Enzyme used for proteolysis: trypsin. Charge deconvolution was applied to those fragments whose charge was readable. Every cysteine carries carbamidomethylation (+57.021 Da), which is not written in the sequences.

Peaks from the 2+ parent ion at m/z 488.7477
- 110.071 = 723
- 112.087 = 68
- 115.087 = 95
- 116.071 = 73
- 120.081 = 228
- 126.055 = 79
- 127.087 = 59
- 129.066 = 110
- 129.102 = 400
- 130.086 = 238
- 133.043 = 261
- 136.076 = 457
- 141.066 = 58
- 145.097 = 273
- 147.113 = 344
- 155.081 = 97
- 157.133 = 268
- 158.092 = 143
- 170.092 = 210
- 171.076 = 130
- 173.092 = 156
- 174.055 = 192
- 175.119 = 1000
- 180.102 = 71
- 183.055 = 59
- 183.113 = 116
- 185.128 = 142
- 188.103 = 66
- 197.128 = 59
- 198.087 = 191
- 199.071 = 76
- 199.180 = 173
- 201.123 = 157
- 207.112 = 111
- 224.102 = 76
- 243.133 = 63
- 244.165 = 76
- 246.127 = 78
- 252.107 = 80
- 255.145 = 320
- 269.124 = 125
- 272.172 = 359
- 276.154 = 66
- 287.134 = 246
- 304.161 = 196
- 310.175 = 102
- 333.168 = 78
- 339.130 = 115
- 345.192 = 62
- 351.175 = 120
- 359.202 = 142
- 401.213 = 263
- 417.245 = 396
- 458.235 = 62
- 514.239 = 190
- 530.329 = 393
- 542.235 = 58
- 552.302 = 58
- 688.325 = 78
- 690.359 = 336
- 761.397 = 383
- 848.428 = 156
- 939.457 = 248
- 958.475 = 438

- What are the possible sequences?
  QSACLLER
Estimated confidence: very high, 99%

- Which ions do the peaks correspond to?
  imm(R-NH3) = 112.087; imm(C(cam)) = 133.043; y1-NH3+ = 158.092; y1+ = 175.119; a2+ = 188.103; b2-H2O+ = 198.087; b2-NH3+ = 199.071; b3-H2O+ = 269.124; b3+ = 287.134; y2+ = 304.161; y3+ = 417.245; y4+ = 530.329; b5-H2O+ = 542.235; y5+ = 690.359; y6+ = 761.397; y7+ = 848.428

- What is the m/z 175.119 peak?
  Ion y1+ is the peak at m/z 175.119: the last residue (R), charge 1+.

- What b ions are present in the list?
  b3.

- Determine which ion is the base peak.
  It is y1+ at m/z 175.119: the last residue (R), charge 1+.

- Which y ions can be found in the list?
  y1, y2, y3, y4, y5, y6 and y7.